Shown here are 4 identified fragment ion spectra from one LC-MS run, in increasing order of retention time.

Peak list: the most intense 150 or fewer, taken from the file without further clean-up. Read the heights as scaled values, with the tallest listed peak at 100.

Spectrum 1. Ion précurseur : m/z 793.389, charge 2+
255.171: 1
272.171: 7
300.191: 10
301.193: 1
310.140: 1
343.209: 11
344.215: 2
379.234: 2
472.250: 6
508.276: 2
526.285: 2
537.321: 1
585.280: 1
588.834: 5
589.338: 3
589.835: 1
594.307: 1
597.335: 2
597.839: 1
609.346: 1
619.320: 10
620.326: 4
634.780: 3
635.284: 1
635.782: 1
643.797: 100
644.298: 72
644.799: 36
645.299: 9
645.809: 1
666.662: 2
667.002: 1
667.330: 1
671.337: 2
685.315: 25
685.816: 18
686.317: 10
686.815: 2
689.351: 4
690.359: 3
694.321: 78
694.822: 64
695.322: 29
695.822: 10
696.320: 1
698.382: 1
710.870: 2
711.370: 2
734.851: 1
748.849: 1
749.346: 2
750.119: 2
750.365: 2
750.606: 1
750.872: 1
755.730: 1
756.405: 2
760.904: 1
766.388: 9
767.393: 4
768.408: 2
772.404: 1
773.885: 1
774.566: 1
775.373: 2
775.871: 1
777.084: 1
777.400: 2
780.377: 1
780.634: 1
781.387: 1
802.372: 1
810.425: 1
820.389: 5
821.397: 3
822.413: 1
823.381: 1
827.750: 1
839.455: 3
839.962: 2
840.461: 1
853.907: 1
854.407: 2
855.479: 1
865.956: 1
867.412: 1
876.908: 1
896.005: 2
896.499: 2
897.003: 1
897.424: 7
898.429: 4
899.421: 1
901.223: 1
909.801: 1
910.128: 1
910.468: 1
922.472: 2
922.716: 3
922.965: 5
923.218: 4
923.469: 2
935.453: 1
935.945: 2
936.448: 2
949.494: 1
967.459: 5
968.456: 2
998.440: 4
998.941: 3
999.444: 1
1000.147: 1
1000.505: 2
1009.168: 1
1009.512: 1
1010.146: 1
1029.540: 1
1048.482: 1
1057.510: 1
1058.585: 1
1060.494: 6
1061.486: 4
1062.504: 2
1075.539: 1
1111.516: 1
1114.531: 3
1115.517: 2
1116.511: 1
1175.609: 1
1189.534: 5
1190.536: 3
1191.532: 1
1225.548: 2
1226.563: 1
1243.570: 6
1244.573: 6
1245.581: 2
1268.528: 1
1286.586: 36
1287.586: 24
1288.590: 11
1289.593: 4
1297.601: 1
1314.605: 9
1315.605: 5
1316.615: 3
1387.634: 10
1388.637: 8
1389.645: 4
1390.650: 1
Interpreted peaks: 272.171 y(2) | 343.209 y(3) | 472.250 y(4) | 619.320 y(5) | 766.388 y(6) | 897.424 y(7) | 1060.494 y(8) | 1189.534 y(9) | 1286.586 y(10) | 643.797 y(10)++ | 1387.634 y(11) | 694.321 y(11)++ | 300.191 b(3) | 526.285 b(5) | 689.351 b(6) | 820.389 b(7) | 967.459 b(8) | 1114.531 b(9) | 1243.570 b(10) | 1314.605 b(11) | 685.315 y(11)-H2O++ | 734.851 y(12)-H2O++ | 379.234 b(4)-H2O | 508.276 b(5)-H2O | 671.337 b(6)-H2O | 802.372 b(7)-H2O | 1225.548 b(10)-H2O | 301.193 b(3) isotope | 344.215 y(3) isotope | 620.326 y(5) isotope | 644.298 y(10)++ isotope | 644.799 y(10)++ 2nd isotope | 645.299 y(10)++ 3rd isotope | 685.816 y(11)-H2O++ isotope | 686.317 y(11)-H2O++ 2nd isotope | 686.815 y(11)-H2O++ 3rd isotope | 690.359 b(6) isotope | 694.822 y(11)++ isotope | 695.322 y(11)++ 2nd isotope | 695.822 y(11)++ 3rd isotope | 767.393 y(6) isotope | 821.397 b(7) isotope | 898.429 y(7) isotope | 968.456 b(8) isotope | 1190.536 y(9) isotope | 1191.532 y(9) 2nd isotope | 1244.573 b(10) isotope | 1245.581 b(10) 2nd isotope | 1287.586 y(10) isotope | 1288.590 y(10) 2nd isotope | 1289.593 y(10) 3rd isotope | 1315.605 b(11) isotope | 1316.615 b(11) 2nd isotope | 1388.637 y(11) isotope | 1389.645 y(11) 2nd isotope | 1390.650 y(11) 3rd isotope
Candidates, best first:
#1 VVTPEYMFFEAPR: confident, 99%
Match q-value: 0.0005

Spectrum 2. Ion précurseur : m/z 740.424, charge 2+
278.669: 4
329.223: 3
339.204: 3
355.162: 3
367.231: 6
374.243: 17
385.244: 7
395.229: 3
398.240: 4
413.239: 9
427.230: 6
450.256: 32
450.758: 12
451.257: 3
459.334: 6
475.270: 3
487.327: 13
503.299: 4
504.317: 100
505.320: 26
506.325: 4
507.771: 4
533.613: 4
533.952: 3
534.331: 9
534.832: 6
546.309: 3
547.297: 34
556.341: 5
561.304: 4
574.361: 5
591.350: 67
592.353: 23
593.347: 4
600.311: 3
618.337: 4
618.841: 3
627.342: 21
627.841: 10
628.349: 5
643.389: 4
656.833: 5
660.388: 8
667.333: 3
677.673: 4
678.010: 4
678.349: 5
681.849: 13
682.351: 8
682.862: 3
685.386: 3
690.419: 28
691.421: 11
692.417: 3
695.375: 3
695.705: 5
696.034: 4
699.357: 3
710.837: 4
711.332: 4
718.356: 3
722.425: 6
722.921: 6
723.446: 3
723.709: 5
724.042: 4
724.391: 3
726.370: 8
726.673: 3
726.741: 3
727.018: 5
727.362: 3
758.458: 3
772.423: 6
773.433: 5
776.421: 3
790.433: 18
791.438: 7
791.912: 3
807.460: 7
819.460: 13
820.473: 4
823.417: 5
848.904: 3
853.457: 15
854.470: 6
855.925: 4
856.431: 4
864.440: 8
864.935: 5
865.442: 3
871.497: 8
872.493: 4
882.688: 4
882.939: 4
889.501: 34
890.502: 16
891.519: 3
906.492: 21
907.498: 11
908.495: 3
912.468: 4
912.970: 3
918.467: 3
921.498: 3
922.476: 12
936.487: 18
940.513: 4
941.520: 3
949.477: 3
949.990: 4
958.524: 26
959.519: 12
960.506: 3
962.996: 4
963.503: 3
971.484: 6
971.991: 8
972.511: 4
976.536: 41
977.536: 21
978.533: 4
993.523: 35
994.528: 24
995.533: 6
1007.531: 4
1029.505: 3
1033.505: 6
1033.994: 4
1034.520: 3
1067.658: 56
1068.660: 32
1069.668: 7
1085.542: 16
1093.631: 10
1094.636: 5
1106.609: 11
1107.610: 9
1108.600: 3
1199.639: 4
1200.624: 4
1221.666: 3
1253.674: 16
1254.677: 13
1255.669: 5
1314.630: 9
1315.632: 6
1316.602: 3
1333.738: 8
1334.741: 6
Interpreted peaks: 504.317 y(4) | 591.350 y(5) | 690.419 y(6) | 819.460 y(7) | 906.492 y(8) | 993.523 y(9) | 1106.609 y(10) | 1253.674 y(11) | 627.342 y(11)++ | 374.243 b(3) | 487.327 b(4) | 574.361 b(5) | 790.433 b(7) | 889.501 b(8) | 976.536 b(9) | 1333.738 b(12) | 618.337 y(11)-H2O++ | 772.423 b(7)-H2O | 871.497 b(8)-H2O | 958.524 b(9)-H2O | 459.334 a(4) | 505.320 y(4) isotope | 506.325 y(4) 2nd isotope | 592.353 y(5) isotope | 618.841 y(11)-H2O++ isotope | 627.841 y(11)++ isotope | 691.421 y(6) isotope | 773.433 b(7)-H2O isotope | 791.438 b(7) isotope | 872.493 b(8)-H2O isotope | 890.502 b(8) isotope | 907.498 y(8) isotope | 908.495 y(8) 2nd isotope | 959.519 b(9)-H2O isotope | 977.536 b(9) isotope | 978.533 b(9) 2nd isotope | 994.528 y(9) isotope | 995.533 y(9) 2nd isotope | 1107.610 y(10) isotope | 1254.677 y(11) isotope | 1255.669 y(11) 2nd isotope | 1334.741 b(12) isotope
Candidates, best first:
#1 ILFLSSEVSPFLK: confident, 99%
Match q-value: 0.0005

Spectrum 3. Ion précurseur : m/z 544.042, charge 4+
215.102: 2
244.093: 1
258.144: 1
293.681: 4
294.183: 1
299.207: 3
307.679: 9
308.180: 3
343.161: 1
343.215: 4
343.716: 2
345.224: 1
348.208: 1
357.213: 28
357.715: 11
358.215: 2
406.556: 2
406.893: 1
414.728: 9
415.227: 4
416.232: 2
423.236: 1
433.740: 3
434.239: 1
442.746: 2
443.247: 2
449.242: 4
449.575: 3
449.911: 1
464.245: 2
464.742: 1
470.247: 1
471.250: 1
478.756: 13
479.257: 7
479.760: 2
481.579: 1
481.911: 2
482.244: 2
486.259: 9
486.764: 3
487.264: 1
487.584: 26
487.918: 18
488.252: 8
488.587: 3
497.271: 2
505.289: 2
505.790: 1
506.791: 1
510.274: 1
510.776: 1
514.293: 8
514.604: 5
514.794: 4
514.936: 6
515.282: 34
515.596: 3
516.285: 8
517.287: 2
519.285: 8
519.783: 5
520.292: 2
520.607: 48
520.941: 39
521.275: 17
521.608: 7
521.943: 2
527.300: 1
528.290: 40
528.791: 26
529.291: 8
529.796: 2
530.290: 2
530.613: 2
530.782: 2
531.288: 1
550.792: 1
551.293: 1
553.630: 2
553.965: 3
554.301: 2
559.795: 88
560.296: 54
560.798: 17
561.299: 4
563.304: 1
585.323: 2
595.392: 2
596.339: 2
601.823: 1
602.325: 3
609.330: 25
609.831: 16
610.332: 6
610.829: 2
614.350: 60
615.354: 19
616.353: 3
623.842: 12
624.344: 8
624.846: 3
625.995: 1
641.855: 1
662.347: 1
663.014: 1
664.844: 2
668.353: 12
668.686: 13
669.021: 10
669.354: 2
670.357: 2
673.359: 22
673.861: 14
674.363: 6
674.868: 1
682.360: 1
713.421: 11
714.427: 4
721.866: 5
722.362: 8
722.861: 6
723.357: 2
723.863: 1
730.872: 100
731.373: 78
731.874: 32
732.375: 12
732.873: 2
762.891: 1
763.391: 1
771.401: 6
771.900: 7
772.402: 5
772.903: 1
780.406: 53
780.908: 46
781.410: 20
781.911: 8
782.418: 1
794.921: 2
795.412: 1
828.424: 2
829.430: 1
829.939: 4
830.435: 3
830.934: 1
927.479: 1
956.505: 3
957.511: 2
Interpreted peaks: 442.746 y(8)++ | 486.259 y(9)++ | 559.795 y(10)++ | 609.330 y(11)++ | 406.556 y(11)+++ | 673.359 y(12)++ | 449.242 y(12)+++ | 730.872 y(13)++ | 487.584 y(13)+++ | 780.406 y(14)++ | 520.607 y(14)+++ | 829.939 y(15)++ | 553.630 y(15)+++ | 682.360 y(19)+++ | 299.207 b(3) | 515.282 b(5) | 258.144 b(5)++ | 614.350 b(6) | 307.679 b(6)++ | 713.421 b(7) | 357.213 b(7)++ | 414.728 b(8)++ | 956.505 b(9) | 478.756 b(9)++ | 528.290 b(10)++ | 601.823 b(11)++ | 433.740 y(8)-H2O++ | 550.792 y(10)-H2O++ | 664.844 y(12)-NH3++ | 721.866 y(13)-H2O++ | 722.362 y(13)-NH3++ | 771.401 y(14)-H2O++ | 771.900 y(14)-NH3++ | 497.271 b(5)-H2O | 596.339 b(6)-H2O | 348.208 b(7)-H2O++ | 470.247 b(9)-NH3++ | 519.285 b(10)-H2O++ | 215.102 internal VD | 244.093 internal DQ | 343.161 internal VDQ | 308.180 b(6)++ isotope | 357.715 b(7)++ isotope | 358.215 b(7)++ 2nd isotope | 406.893 y(11)+++ isotope | 415.227 b(8)++ isotope | 434.239 y(8)-H2O++ isotope | 443.247 y(8)++ isotope | 449.575 y(12)+++ isotope | 449.911 y(12)+++ 2nd isotope | 479.257 b(9)++ isotope | 479.760 b(9)++ 2nd isotope | 486.764 y(9)++ isotope | 487.264 y(9)++ 2nd isotope | 487.918 y(13)+++ isotope | 488.252 y(13)+++ 2nd isotope | 488.587 y(13)+++ 3rd isotope | 516.285 b(5) isotope | 517.287 b(5) 2nd isotope | 519.783 b(10)-H2O++ isotope | 520.941 y(14)+++ isotope | 521.275 y(14)+++ 2nd isotope | 521.608 y(14)+++ 3rd isotope | 528.791 b(10)++ isotope | 529.291 b(10)++ 2nd isotope | 529.796 b(10)++ 3rd isotope | 551.293 y(10)-H2O++ isotope | 553.965 y(15)+++ isotope | 554.301 y(15)+++ 2nd isotope | 560.296 y(10)++ isotope | 560.798 y(10)++ 2nd isotope | 561.299 y(10)++ 3rd isotope | 609.831 y(11)++ isotope | 610.332 y(11)++ 2nd isotope | 610.829 y(11)++ 3rd isotope | 615.354 b(6) isotope | 616.353 b(6) 2nd isotope | 673.861 y(12)++ isotope | 674.363 y(12)++ 2nd isotope | 674.868 y(12)++ 3rd isotope | 714.427 b(7) isotope | 722.861 y(13)-NH3++ isotope | 723.357 y(13)-NH3++ 2nd isotope | 723.863 y(13)-NH3++ 3rd isotope | 731.373 y(13)++ isotope | 731.874 y(13)++ 2nd isotope | 732.375 y(13)++ 3rd isotope | 772.402 y(14)-NH3++ isotope | 772.903 y(14)-NH3++ 2nd isotope | 780.908 y(14)++ isotope | 781.410 y(14)++ 2nd isotope | 781.911 y(14)++ 3rd isotope | 830.435 y(15)++ isotope | 830.934 y(15)++ 2nd isotope | 957.511 b(9) isotope
Candidates, best first:
#1 KAVSEVVDQVFSTITDHVAK: probable, 90%
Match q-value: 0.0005

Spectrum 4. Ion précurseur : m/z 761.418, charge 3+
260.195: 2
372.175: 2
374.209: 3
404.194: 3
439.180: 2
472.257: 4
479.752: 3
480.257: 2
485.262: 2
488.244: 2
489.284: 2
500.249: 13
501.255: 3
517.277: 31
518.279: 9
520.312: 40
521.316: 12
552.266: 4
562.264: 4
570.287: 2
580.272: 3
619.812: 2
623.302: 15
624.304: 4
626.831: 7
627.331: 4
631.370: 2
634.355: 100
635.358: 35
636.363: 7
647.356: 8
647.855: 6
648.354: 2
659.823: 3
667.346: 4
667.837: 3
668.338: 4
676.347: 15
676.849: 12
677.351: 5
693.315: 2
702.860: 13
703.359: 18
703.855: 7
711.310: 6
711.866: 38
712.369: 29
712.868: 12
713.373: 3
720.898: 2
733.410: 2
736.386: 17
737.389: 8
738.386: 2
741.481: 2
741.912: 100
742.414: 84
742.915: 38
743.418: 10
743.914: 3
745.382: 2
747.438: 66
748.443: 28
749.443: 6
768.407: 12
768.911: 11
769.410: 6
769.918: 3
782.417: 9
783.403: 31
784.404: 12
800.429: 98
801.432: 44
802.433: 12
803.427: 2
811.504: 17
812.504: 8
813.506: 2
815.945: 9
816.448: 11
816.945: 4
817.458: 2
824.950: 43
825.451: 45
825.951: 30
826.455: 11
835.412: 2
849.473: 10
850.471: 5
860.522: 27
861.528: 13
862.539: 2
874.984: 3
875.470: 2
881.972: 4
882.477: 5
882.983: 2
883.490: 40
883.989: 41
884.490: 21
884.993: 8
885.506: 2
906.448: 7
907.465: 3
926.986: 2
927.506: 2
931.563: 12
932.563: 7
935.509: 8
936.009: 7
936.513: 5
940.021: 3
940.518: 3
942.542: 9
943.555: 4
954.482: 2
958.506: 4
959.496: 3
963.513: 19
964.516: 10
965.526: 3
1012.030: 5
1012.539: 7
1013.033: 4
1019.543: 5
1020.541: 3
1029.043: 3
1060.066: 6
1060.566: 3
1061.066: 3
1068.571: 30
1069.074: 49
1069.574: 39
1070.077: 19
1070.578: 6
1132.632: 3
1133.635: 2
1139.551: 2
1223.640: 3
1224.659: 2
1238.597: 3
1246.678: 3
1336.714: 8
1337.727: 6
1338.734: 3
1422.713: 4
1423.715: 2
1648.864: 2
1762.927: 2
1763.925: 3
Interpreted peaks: 260.195 y(2) | 520.312 y(4) | 634.355 y(5) | 747.438 y(6) | 860.522 y(7) | 931.563 y(8) | 741.912 y(13)++ | 883.490 y(16)++ | 940.021 y(17)++ | 404.194 b(4) | 517.277 b(5) | 800.429 b(8) | 1238.597 b(12) | 1422.713 b(14) | 1648.864 b(16) | 1762.927 b(17) | 733.410 y(13)-NH3++ | 874.984 y(16)-NH3++ | 500.249 b(5)-NH3 | 782.417 b(8)-H2O | 783.403 b(8)-NH3 | 489.284 a(5) | 374.209 internal PYL | 439.180 internal PPDE | 552.266 internal PPDEL | 623.302 internal PPDELA | 501.255 b(5)-NH3 isotope | 518.279 b(5) isotope | 521.316 y(4) isotope | 624.304 internal PPDELA isotope | 635.358 y(5) isotope | 636.363 y(5) 2nd isotope | 742.414 y(13)++ isotope | 742.915 y(13)++ 2nd isotope | 743.418 y(13)++ 3rd isotope | 748.443 y(6) isotope | 749.443 y(6) 2nd isotope | 784.404 b(8)-NH3 isotope | 801.432 b(8) isotope | 802.433 b(8) 2nd isotope | 861.528 y(7) isotope | 862.539 y(7) 2nd isotope | 883.989 y(16)++ isotope | 884.490 y(16)++ 2nd isotope | 884.993 y(16)++ 3rd isotope | 932.563 y(8) isotope | 940.518 y(17)++ isotope | 1423.715 b(14) isotope | 1763.925 b(17) isotope
Candidates, best first:
#1 FAANLPSVPPDELALLNPYLK: confident, 99%
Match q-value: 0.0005

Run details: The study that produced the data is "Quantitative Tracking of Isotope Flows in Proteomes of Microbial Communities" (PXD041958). The sample: organism: acid mine drainage microbial community; material: biofilm; time: time point 0; setting: laboratory bioreactor, 40 °C, aerobic. Enzymatic digestion was performed using trypsin. Mass spectrometer: LTQ Orbitrap Velos. Fragmentation method: CID.